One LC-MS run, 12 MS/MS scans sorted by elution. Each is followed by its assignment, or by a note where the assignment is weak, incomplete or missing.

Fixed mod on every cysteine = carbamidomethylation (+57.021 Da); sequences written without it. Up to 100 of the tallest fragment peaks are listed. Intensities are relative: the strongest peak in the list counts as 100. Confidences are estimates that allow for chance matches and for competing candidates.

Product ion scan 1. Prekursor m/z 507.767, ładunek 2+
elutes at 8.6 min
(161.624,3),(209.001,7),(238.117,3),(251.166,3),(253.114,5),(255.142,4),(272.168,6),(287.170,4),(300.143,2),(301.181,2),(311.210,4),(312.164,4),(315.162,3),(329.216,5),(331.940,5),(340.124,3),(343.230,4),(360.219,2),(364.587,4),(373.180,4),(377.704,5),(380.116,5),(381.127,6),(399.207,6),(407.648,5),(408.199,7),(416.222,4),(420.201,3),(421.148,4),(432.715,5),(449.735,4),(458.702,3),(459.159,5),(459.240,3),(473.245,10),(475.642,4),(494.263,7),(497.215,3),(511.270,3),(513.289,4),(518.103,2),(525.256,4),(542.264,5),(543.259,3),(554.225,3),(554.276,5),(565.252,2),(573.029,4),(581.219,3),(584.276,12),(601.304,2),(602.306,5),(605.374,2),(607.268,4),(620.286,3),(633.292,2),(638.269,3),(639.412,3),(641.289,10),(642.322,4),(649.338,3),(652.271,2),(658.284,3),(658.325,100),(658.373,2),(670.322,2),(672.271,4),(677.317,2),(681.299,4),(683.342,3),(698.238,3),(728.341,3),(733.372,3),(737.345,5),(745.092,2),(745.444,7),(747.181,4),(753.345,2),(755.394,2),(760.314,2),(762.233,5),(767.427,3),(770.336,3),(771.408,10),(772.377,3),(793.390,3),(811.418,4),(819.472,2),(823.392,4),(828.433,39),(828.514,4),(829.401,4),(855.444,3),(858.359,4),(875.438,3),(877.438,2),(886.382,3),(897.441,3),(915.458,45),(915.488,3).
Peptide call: VSGLGQGSGPR
Probability correct: 99%
Next best: none
Intensity explained: 45%; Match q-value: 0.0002; Precursor neutral mass: 1013.519 Da
Marked peaks: 255.142 (y2-NH3), 272.168 (y2), 312.164 (y3-NH3), 416.222 (y4), 473.245 (y5), 584.276 (y6-NH3), 601.304 (y6), 641.289 (y7-NH3), 658.325 (y7), 771.408 (y8), 823.392 (b10-NH3), 828.433 (y9), 897.441 (y10-H2O), 915.458 (y10)

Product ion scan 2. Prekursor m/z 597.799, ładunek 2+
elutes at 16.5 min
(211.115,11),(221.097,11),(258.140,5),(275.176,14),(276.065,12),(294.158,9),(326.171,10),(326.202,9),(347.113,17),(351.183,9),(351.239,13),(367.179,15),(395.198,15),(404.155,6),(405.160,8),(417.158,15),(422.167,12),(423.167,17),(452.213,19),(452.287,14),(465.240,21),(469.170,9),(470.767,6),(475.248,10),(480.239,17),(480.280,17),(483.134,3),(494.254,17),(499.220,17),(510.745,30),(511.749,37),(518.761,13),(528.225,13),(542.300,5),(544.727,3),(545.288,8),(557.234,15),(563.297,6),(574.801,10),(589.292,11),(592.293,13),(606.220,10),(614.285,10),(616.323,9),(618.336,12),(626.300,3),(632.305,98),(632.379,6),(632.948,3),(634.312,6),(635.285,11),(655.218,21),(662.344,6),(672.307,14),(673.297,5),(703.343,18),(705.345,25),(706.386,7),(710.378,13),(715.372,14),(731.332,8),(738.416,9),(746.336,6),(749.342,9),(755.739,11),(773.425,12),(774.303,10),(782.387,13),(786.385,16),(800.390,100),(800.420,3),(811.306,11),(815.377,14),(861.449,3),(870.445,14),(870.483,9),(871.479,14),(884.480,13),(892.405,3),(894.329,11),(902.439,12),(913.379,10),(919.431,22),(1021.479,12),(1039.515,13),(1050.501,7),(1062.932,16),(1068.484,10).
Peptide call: GVHTPAPIDCK
Probability correct: 98%
Next best: none
Intensity explained: 32%; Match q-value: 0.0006; Precursor neutral mass: 1193.583 Da
Marked peaks: 294.158 (b3), 326.171 (int. PID), 395.198 (b4), 404.155 (y3-H2O), 422.167 (y3), 510.745 (y9-H2O^2+), 545.288 (b6-H2O), 563.297 (b6), 589.292 (p-NH3^2+), 614.285 (y5-H2O), 632.305 (y5), 703.343 (y6), 773.425 (b8), 782.387 (y7-H2O), 800.390 (y7), 870.445 (b9-H2O), 1021.479 (y9-NH3)

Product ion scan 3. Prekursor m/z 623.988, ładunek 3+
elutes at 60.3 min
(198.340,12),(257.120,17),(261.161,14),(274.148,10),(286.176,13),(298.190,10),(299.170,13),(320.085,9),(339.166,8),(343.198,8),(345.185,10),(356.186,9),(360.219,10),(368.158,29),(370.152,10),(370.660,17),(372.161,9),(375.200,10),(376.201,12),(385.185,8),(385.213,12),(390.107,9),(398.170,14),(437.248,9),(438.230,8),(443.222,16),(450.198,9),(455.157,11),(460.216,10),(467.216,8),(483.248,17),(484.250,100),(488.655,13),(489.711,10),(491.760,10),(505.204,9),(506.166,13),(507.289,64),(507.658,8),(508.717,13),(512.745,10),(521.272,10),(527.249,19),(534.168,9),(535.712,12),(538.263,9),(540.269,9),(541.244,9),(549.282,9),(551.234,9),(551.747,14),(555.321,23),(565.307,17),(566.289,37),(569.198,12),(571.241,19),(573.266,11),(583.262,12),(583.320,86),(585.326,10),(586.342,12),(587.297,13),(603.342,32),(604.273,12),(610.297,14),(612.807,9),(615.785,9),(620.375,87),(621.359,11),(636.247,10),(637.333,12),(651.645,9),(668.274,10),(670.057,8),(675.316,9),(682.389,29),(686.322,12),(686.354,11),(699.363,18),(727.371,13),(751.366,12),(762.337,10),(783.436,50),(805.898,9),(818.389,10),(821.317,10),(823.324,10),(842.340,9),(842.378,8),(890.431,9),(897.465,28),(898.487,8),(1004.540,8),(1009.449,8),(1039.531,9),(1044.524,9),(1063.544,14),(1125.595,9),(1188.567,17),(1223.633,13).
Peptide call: VQQQVVSGM(ox)NYIFNVK
Probability correct: 99%
Next best: none
Intensity explained: 41%; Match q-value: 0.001; Precursor neutral mass: 1868.942 Da
Marked peaks: 286.176 (int. VVS), 339.166 (b3-NH3), 343.198 (y3-NH3), 356.186 (b3), 360.219 (y3), 375.200 (int. IFN), 467.216 (b4-NH3), 484.250 (b4), 507.289 (y4), 538.263 (int. NYIF), 555.321 (a5), 565.307 (b5-H2O), 566.289 (b5-NH3), 583.320 (b5), 603.342 (y5-NH3), 620.375 (y5), 682.389 (b6), 783.436 (y6), 1044.524 (y8), 1188.567 (y10), 1223.633 (y11-CH4SO)

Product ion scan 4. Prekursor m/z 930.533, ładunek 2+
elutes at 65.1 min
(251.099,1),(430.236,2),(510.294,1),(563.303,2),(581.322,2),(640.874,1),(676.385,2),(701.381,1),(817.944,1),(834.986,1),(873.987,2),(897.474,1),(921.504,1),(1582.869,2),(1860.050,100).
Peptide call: ILGSVASARPDLVAYSIK
Probability correct: 60%
Next best: none
Precursor neutral mass: 1859.051 Da
Marked peaks: 510.294 (y4), 581.322 (y5), 873.987 (y17^2+), 1582.869 (b16-H2O), 1860.050 (p)

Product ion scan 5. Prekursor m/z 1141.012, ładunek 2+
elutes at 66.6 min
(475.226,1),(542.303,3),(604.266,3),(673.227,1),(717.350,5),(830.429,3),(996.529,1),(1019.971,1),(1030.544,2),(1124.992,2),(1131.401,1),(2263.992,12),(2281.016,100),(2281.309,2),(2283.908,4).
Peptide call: QDTEDTTCNSVSLILEQGDR
Probability correct: 90%
Next best: none
Intensity explained: 81%; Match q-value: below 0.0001; Precursor neutral mass: 2280.009 Da
Marked peaks: 475.226 (y4), 604.266 (y5), 673.227 (b6-NH3), 717.350 (y6), 830.429 (y7), 1030.544 (y9), 2281.016 (p)

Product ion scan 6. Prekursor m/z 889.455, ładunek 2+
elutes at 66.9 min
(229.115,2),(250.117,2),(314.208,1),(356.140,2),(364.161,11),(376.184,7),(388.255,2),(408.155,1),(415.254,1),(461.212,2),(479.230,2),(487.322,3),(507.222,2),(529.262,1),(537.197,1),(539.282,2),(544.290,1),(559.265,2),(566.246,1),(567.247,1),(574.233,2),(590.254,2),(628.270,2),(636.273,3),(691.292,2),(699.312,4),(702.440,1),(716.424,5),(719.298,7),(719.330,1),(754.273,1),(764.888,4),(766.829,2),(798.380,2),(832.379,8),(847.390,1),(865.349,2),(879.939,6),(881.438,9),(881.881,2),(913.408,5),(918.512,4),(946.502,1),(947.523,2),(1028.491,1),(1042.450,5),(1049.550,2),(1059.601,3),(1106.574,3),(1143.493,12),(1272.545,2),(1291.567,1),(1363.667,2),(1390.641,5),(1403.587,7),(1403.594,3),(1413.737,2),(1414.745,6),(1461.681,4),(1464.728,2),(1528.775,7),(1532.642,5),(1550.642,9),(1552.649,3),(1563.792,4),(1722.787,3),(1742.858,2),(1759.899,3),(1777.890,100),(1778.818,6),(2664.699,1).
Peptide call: TLVTEQGMSEDTIIIK
Probability correct: 90%
Next best: none
Intensity explained: 6%; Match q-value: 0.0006; Precursor neutral mass: 1776.895 Da
Marked peaks: 314.208 (b3), 415.254 (b4), 544.290 (b5), 702.440 (y6), 918.512 (y8), 1049.550 (y9), 1106.574 (y10), 1363.667 (y12), 1464.728 (y13), 1563.792 (y14)
Likely also present: VEFMETEDVCSFASK, charge 2, m/z 889.88; its peaks: 376.184 (b3), 507.222 (b4), 539.282 (y5), 636.273 (b5), 699.312 (y6), 798.380 (y7), 913.408 (y8), 1042.450 (y9), 1143.493 (y10), 1272.545 (y11), 1403.587 (y12), 1550.642 (y13)

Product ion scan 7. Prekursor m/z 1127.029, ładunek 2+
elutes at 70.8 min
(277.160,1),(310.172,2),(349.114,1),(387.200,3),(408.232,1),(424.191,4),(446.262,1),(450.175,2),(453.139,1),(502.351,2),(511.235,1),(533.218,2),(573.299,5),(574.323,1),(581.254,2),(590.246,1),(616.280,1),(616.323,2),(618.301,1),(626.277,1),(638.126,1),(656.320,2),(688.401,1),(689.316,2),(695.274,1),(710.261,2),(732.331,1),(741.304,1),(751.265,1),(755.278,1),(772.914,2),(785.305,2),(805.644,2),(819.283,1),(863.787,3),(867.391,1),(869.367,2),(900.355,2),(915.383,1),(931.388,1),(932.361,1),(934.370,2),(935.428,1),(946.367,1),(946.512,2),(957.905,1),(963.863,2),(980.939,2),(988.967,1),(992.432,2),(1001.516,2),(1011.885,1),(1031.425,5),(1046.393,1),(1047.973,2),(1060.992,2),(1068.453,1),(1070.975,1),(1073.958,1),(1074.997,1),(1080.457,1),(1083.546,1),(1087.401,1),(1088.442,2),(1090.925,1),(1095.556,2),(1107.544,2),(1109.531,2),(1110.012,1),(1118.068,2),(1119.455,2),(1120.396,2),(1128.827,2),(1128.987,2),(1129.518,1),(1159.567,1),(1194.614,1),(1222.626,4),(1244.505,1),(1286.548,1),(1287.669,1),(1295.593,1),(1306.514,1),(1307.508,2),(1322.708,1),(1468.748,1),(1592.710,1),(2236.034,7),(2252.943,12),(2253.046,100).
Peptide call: LYM(ox)NSCFVSSTPYLQAVEK
Probability correct: 90%
Next best: none
Intensity explained: 9%; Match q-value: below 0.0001; Precursor neutral mass: 2252.043 Da
Marked peaks: 277.160 (b2), 424.191 (b3), 446.262 (y4), 574.323 (y5), 785.305 (b6), 932.361 (b7), 988.967 (y17^2+), 1031.425 (b8), 1222.626 (y11), 1468.748 (y13)

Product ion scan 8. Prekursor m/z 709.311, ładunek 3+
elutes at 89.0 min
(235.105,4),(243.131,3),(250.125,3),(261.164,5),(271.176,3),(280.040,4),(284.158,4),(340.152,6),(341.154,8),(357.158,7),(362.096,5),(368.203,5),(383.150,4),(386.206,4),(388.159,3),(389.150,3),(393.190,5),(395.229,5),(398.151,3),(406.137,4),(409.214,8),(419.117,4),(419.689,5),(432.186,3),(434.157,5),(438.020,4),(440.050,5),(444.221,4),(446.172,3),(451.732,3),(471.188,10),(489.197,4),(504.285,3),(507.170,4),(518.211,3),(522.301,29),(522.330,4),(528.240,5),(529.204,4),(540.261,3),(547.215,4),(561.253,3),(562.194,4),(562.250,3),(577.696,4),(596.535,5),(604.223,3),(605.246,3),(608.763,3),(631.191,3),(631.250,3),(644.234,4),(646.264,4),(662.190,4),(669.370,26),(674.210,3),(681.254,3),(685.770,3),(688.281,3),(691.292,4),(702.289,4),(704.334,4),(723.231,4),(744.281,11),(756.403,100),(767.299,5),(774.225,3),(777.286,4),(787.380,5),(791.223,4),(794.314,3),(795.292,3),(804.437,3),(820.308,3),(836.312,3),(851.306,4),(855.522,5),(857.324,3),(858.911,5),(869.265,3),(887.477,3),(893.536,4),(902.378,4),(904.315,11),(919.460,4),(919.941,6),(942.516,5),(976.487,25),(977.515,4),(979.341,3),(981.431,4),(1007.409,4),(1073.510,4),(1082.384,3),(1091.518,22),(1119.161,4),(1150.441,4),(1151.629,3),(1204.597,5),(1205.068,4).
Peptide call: ELDMDGTCLDGYSFIFSR
Probability correct: 99%
Next best: none
Intensity explained: 49%; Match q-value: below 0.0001; Precursor neutral mass: 2124.911 Da
Marked peaks: 235.105 (int. SF), 243.131 (b2), 340.152 (b3-H2O), 389.150 (int. CLD), 409.214 (y3), 432.186 (int. GTCL), 446.172 (int. CLDG), 451.732 (y7-NH3^2+), 471.188 (b4-H2O), 489.197 (b4), 504.285 (y4-H2O), 522.301 (y4), 604.223 (b5), 669.370 (y5), 744.281 (b7-H2O), 756.403 (y6), 904.315 (b8-H2O), 919.460 (y7), 976.487 (y8), 1073.510 (y9-H2O), 1091.518 (y9), 1150.441 (b10), 1204.597 (y10)

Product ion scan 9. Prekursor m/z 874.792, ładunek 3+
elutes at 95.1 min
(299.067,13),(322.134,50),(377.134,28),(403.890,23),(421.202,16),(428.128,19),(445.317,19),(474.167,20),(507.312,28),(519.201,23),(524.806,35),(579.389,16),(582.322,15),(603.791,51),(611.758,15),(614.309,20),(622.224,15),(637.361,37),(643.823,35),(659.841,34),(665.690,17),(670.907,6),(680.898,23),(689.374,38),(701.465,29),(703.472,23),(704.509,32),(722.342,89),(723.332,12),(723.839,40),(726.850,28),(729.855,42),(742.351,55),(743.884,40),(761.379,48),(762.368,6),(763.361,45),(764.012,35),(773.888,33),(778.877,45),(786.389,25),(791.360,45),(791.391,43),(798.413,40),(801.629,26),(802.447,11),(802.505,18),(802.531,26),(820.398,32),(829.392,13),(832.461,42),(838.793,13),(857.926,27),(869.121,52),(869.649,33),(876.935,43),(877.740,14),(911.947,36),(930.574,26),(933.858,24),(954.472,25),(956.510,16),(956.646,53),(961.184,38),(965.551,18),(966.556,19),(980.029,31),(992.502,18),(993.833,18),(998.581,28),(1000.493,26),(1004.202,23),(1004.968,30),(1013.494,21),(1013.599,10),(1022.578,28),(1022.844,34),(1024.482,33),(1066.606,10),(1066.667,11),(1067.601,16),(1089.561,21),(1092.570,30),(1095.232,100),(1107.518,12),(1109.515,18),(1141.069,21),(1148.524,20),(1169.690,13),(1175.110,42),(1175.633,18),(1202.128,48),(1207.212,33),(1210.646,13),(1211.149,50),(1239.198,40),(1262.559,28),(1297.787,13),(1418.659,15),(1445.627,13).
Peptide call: TTAFENTLIHDAEITYTGSLLALK
Probability correct: 90%
Next best: none
Intensity explained: 20%; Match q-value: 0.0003; Precursor neutral mass: 2621.354 Da
Marked peaks: 421.202 (b4), 524.806 (y10-H2O^2+), 701.465 (y7), 722.342 (b13^2+), 778.877 (b14^2+), 802.505 (y8), 820.398 (b15-H2O^2+), 829.392 (b15^2+), 869.121 (p-NH3^3+), 965.551 (y9), 966.556 (y9 isotope), 980.029 (y18^2+), 1024.482 (b19-H2O^2+), 1066.606 (y10), 1092.570 (y20-H2O^2+), 1175.110 (y21^2+), 1202.128 (y22-NH3^2+), 1210.646 (y22^2+)

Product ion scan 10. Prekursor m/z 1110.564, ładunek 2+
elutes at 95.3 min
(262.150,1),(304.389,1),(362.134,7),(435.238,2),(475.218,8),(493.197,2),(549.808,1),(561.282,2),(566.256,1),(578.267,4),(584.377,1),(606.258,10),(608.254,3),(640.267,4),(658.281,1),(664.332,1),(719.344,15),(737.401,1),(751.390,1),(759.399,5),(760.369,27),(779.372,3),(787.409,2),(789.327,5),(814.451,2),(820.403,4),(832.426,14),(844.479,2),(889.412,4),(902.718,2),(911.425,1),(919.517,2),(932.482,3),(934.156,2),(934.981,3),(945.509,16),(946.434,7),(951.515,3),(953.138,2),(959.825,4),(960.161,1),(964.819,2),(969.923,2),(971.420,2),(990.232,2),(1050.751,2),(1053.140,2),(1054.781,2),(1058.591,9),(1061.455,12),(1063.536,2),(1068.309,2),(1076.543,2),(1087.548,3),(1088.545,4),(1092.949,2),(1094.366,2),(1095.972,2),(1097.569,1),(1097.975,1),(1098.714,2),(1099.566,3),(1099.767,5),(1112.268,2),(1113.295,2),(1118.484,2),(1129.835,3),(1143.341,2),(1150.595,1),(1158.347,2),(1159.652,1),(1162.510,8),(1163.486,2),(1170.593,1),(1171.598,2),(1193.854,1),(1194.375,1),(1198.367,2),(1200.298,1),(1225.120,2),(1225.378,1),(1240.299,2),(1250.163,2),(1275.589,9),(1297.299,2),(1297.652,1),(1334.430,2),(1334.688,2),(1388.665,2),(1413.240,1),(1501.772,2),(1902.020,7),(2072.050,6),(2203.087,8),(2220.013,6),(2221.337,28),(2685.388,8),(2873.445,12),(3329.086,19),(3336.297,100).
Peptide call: DM(ox)VLMIILLTDGEPNNYPR
Probability correct: 90%
Next best: none
Intensity explained: 32%; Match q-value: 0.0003; Precursor neutral mass: 2219.113 Da
Marked peaks: 362.134 (b3), 435.238 (y3), 475.218 (b4), 578.267 (a5), 606.258 (b5), 719.344 (b6), 751.390 (y13^2+), 760.369 (y6), 832.426 (b7), 889.412 (y7), 945.509 (b8), 946.434 (y8), 1058.591 (b9), 1061.455 (y9), 1159.652 (b10), 1162.510 (y10), 1275.589 (y11), 1388.665 (y12), 1501.772 (y13)

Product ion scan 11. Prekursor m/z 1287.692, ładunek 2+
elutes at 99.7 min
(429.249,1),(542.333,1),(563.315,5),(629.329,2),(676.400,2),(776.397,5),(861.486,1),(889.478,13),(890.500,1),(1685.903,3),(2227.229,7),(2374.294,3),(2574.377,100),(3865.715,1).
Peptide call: AEFPLAFIPELNSQVLELPYVGK
Probability correct: 90%
Next best: none
Intensity explained: 98%; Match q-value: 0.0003; Precursor neutral mass: 2573.369 Da
Marked peaks: 429.249 (int. FPLA), 542.333 (int. PLAFI), 563.315 (y5), 629.329 (b6), 676.400 (y6), 776.397 (b7), 861.486 (a8), 889.478 (b8), 1685.903 (y15), 2227.229 (y20), 2374.294 (y21), 2574.377 (p)

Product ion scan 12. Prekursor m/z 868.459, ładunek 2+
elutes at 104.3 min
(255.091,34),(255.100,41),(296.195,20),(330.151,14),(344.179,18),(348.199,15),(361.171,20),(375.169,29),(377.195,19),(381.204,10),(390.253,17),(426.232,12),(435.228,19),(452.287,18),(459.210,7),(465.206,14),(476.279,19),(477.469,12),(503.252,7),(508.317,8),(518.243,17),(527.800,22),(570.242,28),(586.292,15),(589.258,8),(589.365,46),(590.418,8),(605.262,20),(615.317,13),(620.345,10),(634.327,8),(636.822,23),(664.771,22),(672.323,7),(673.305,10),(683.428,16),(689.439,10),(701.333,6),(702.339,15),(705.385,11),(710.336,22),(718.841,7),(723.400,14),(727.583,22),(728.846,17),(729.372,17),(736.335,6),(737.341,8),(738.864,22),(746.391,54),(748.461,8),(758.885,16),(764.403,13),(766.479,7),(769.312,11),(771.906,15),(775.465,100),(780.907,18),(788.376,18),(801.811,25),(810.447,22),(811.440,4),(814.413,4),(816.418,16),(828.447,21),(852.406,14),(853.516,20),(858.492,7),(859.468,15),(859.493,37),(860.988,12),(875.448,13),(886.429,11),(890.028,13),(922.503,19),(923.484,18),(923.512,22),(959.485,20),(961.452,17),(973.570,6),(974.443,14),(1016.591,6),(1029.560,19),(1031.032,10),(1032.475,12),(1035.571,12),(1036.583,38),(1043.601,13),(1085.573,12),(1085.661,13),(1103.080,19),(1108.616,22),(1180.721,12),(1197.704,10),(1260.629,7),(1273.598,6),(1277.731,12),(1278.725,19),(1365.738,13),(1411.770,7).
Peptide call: (ac)-TEVSEILM(ox)SVLSTIR
Probability correct: 90%
Next best: none
Intensity explained: 25%; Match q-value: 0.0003; Precursor neutral mass: 1734.903 Da
Marked peaks: 255.100 (b2-H2O), 344.179 (a3), 459.210 (b4), 476.279 (y4), 503.252 (int. EILM(ox)), 570.242 (b5-H2O), 589.365 (y5), 701.333 (b6), 723.400 (y13-H2O^2+), 775.465 (y7), 814.413 (b7), 859.468 (p-H2O^2+), 922.503 (y8), 923.512 (y8 isotope), 961.452 (b8), 1035.571 (y9), 1260.629 (b11), 1277.731 (y11), 1278.725 (y11 isotope)

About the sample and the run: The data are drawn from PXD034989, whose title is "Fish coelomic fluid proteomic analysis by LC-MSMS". Proteolysis was carried out with trypsin. The data come from timsTOF Pro.